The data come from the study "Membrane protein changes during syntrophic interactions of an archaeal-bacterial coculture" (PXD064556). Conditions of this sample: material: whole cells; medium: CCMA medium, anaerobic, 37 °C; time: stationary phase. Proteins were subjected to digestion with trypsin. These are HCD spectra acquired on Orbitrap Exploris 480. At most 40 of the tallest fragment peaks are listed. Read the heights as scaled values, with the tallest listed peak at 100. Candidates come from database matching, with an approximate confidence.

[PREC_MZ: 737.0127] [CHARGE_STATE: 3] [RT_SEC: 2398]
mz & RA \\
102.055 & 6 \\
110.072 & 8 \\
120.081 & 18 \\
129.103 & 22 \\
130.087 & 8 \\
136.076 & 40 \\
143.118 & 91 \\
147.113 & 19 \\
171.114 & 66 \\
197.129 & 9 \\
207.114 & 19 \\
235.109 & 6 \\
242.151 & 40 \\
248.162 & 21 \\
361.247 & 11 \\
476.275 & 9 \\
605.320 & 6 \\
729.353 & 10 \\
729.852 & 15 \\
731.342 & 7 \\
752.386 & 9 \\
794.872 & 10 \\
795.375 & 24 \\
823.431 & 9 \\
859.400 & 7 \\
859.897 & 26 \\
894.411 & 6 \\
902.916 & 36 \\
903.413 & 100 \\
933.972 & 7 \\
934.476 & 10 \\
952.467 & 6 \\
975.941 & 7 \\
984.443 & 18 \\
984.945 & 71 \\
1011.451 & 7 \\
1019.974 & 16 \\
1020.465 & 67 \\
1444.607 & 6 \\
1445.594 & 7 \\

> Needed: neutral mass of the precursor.
Neutral mass: 2208.016 Da; formula: (m/z − 1.00728) × 3.

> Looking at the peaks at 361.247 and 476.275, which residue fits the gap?
Observed 115.028, residue mass 115.027, matched to aspartate (D).

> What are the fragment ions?
147.113  y1
248.162  y2
361.247  y3
476.275  y4
605.320  y5
752.386  y6
823.431  y7
952.467  y8
729.353  y12(2+)
794.872  y13(2+)
859.400  y14(2+)
902.916  y15(2+)
984.443  y16(2+)
171.114  b2
242.151  b3
129.103  y1-H2O
130.087  y1-NH3
1011.451  y17-NH3(2+)
143.118  a2
731.342  precursor-NH3(3+)
207.114  internal AY-CO
235.109  internal AY
102.055  imm(E)
120.081  imm(F)
136.076  imm(Y)
729.852  y12(2+) M+1

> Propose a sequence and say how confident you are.
GLAYSEMGRYEEAFEDLTK
Confidence: 0.99